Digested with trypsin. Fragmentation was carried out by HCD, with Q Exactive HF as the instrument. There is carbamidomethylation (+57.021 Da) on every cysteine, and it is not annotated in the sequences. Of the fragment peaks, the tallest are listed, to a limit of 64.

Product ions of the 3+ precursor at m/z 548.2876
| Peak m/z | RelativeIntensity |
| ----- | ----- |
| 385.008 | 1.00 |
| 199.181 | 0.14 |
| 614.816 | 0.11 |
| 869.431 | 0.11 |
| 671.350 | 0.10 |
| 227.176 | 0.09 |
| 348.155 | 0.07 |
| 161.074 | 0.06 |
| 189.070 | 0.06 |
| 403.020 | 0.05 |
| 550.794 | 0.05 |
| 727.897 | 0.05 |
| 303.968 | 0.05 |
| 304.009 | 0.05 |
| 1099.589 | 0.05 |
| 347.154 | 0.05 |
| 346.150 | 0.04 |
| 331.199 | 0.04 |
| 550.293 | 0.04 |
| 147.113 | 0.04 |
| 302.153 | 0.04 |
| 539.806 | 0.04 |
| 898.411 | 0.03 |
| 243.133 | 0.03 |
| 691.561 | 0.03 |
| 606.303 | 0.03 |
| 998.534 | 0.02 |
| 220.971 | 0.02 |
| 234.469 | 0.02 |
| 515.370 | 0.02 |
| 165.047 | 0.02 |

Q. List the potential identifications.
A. {"GMIIETEGDRPLPSK": "99%"}

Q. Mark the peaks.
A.
y1: 147.11
a2: 161.07
b2: 189.07
b3: 302.15
y3: 331.20
y10++: 550.29
y10++ 13C: 550.79
y11-NH3++: 606.30
y11++: 614.82
y12++: 671.35
y13++: 727.90
y9: 998.53
y10: 1099.59

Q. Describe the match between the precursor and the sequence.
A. The calculated m/z comes out at 548.2871, for an error of +0.8 ppm.

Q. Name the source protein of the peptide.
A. Sodium/calcium exchanger 1b isoform X1 (slc8a1b, A0AC58HNW2), residues 277 to 291.

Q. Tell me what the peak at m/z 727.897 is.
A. The peak at m/z 727.897 is assigned to y13++, which represents the last 13 residues (IIETEGDRPLPSK), charge 2+.